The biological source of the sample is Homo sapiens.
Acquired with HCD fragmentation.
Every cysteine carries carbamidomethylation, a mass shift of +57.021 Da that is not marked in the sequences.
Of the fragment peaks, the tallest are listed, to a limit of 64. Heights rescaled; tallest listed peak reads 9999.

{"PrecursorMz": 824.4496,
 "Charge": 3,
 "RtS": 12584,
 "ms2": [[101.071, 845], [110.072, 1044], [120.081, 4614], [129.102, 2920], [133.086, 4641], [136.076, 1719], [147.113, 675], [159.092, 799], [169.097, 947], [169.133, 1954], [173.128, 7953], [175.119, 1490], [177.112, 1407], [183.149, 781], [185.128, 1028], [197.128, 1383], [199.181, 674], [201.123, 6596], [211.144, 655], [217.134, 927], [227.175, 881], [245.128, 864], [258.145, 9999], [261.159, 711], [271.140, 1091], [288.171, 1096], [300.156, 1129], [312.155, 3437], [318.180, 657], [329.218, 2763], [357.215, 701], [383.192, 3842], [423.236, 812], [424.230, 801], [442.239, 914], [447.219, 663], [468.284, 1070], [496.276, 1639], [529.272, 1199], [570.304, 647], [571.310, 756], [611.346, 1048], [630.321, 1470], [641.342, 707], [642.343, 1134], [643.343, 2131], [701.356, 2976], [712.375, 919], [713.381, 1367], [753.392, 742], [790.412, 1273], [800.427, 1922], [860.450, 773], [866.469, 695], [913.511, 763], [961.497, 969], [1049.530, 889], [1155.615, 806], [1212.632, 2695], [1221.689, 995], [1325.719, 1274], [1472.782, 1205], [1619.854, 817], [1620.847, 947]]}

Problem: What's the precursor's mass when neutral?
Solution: 2470.327 Da, i.e. (m/z − 1.00728) × 3.

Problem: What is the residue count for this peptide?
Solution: The peptide is 24 residues long.

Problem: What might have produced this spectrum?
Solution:
1. SLGVPVDALFFIGNQLVATSHTGK (very high, 99%)

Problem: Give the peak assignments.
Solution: 101.071 Q immonium, 110.072 H immonium, 120.081 F immonium, 129.102 y1-H2O, 147.113 y1, 169.133 internal-VP-CO, 173.128 a2, 185.128 internal-AL, 197.128 internal-VP, 201.123 b2, 258.145 b3, 261.159 internal-LF, 300.156 internal-DAL, 312.155 internal-PVD, 318.180 internal-FIG, 329.218 a4, 357.215 b4, 383.192 internal-PVDA, 424.230 y4-H2O, 442.239 y4, 496.276 internal-PVDAL, 529.272 y5, 630.321 y6, 643.343 internal-PVDALF, 701.356 y7, 800.427 y8, 913.511 y9, 1155.615 y11, 1212.632 y12, 1325.719 y13, 1472.782 y14, 1619.854 y15, 1620.847 y15 M+1

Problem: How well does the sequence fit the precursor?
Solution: That is an error of +2.0 ppm, since the calculated m/z is 824.4479.